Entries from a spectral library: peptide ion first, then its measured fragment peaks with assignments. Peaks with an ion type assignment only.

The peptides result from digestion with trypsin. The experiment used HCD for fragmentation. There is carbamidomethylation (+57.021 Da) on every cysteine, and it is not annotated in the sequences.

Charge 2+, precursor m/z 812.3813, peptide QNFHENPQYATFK
Mz 120.081 Int 60 <imm F>
Mz 129.103 Int 73 <y1-H2O>
Mz 130.086 Int 37 <y1-NH3>
Mz 136.076 Int 66 <imm Y>
Mz 147.113 Int 66 <y1>
Mz 225.099 Int 38 <b2-H2O>
Mz 226.082 Int 18 <b2-NH3>
Mz 226.119 Int 24 <int PQ>
Mz 243.109 Int 26 <b2>
Mz 285.135 Int 21 <int FH>
Mz 294.181 Int 52 <y2>
Mz 376.660 Int 21 <b6-H2O 2+>
Mz 395.228 Int 38 <y3>
Mz 489.216 Int 29 <b8-H2O 2+>
Mz 498.225 Int 22 <b8 2+>
Mz 509.232 Int 23 <b4-H2O>
Mz 510.211 Int 44 <b4-NH3>
Mz 617.800 Int 24 <y10 2+>
Mz 639.253 Int 44 <b5-NH3>
Mz 752.314 Int 24 <b6-H2O>
Mz 753.296 Int 100 <b6-NH3>
Mz 803.368 Int 58 <precursor-H2O 2+>
Mz 803.876 Int 72 <precursor-NH3 2+>
Mz 854.443 Int 51 <y7>
Mz 950.464 Int 77 <y8-H2O>
Mz 968.487 Int 60 <y8>
Mz 1079.513 Int 60 <y9-H2O>
Mz 1097.523 Int 49 <y9>
Mz 1234.591 Int 25 <y10>
Confidence in the match: 0.99